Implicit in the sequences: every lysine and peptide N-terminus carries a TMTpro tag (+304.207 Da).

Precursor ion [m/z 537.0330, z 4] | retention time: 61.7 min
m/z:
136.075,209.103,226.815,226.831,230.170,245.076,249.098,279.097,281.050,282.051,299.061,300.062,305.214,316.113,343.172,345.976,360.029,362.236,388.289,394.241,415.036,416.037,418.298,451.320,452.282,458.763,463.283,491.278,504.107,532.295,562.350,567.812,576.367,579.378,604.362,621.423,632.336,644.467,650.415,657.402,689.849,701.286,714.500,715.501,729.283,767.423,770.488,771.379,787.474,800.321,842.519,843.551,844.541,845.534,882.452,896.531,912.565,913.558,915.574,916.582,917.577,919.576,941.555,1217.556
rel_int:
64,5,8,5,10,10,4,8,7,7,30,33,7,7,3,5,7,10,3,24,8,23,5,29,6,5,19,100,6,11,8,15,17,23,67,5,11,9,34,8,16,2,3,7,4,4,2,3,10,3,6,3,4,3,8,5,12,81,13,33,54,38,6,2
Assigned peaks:
- y1 +K, 451.320
- y2 +Q, 579.378
- y3 +A, 650.415
- y4 +H, 787.474
- y4²⁺, 394.241
- y5²⁺ +E, 458.763
- y6²⁺ +F, 532.295
- y7²⁺ +A, 567.812
- y8²⁺ +E, 632.336
- y9²⁺ +D, 689.849
- y10²⁺ +Y, 771.379
- b1 +G, 362.236
- b2 +E, 491.278
- b3 +I, 604.362
- b4 +Y, 767.423
- b5 +D, 882.452
- y2-NH3, 562.350
- a2, 463.283
- a3, 576.367
- internal HA, 209.103
- internal DE, 245.076
- internal YD, 279.097
- internal DEA, 316.113
- Imm-Y, 136.075
- intact tag, 305.214
Call: GEIYDEAFEHAQK, 99%
Mods: only the fixed ones
Molecular formula: C84[13C]14H147N19[15N]4O30
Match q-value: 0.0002
From protein: Threonine ammonia-lyase (ilvA, Q6MP14)
Protein positions: 122-134
Measured neutral mass: 2144.103 Da

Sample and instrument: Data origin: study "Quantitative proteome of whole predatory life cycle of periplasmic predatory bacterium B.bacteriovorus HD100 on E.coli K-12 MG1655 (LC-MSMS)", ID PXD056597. Sampled organism(s): Bdellovibrio bacteriovorus HD100. Protease for the digest: trypsin. Instrument used: Orbitrap Fusion Lumos.